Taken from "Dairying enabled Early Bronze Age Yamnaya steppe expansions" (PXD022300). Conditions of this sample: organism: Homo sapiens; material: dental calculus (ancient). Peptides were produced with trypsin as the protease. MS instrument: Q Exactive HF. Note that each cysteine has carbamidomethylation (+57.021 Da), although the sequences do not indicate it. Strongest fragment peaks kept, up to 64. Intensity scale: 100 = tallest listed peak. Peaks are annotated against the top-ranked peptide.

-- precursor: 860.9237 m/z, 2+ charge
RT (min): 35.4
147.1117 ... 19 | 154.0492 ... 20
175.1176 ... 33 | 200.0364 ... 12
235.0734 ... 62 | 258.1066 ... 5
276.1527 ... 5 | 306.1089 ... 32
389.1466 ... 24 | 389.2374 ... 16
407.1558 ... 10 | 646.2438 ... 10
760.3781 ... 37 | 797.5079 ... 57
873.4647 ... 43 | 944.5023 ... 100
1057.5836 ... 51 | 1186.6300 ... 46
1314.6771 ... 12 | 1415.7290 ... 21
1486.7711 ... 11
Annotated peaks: [(147.1117, "y1"), (235.0734, "b2"), (258.1066, "int QE"), (276.1527, "y2"), (306.1089, "b3"), (389.1466, "b4-18"), (389.2374, "y3"), (407.1558, "b4"), (646.2438, "b6-18"), (760.3781, "y6"), (873.4647, "y7"), (944.5023, "y8"), (1057.5836, "y9"), (1186.6300, "y10"), (1314.6771, "y11"), (1415.7290, "y12"), (1486.7711, "y13")]
Leading candidate: SM(ox)ATQEIALNEQLEK (prob. 99%)
Elemental formula: C71H121N19O28S; Calculated monoisotopic mass: 1719.8349 Da; Precursor error: -1.2 ppm; Share of listed intensity explained: 80%; Observed mass: 1719.833 Da; Residues whose order the peaks leave open: S1-M2, N10-Q12